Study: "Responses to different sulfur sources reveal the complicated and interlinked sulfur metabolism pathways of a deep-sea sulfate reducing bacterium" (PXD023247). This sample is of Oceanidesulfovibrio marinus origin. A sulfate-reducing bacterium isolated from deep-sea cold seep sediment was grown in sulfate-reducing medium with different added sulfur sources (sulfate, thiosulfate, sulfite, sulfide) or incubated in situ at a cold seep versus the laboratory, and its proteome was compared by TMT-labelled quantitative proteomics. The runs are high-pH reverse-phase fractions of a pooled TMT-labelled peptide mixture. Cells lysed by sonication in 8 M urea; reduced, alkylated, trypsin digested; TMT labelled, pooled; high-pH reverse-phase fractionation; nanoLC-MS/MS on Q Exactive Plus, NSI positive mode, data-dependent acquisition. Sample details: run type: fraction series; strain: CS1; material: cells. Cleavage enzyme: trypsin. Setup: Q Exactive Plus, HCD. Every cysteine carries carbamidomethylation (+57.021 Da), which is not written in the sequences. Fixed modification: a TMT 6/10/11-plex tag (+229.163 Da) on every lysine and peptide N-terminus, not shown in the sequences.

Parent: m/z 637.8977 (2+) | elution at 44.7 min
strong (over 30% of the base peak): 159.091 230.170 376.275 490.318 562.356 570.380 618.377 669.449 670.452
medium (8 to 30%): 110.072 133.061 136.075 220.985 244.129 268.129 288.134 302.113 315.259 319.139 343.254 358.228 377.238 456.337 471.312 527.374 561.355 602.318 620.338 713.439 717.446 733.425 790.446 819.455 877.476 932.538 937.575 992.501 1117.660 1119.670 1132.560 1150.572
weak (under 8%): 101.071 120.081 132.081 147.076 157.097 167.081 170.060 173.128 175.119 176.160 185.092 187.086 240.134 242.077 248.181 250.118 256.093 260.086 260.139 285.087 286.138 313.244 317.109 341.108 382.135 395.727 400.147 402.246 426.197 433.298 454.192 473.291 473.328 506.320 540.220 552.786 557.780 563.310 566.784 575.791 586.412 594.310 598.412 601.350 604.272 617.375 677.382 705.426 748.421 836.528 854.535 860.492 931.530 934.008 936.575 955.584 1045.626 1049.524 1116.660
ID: LLAADWK
Match confidence: 99%
Other candidates: nothing close
PTMs: only the fixed ones | Molecular formula: C55[13C]8H101N11[15N]2O14 | Explained intensity: 30% | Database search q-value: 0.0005 | Precursor neutral mass: 1273.781 Da
What each peak is: 159.09 = immonium W, 230.17 = whole tag, 315.26 = a1, 343.25 = b1, 376.28 = y1, 456.34 = b2, 527.37 = b3, 562.36 = y2, 598.41 = b4, 677.38 = y3, 713.44 = b5, 748.42 = y4, 819.46 = y5, 932.54 = y6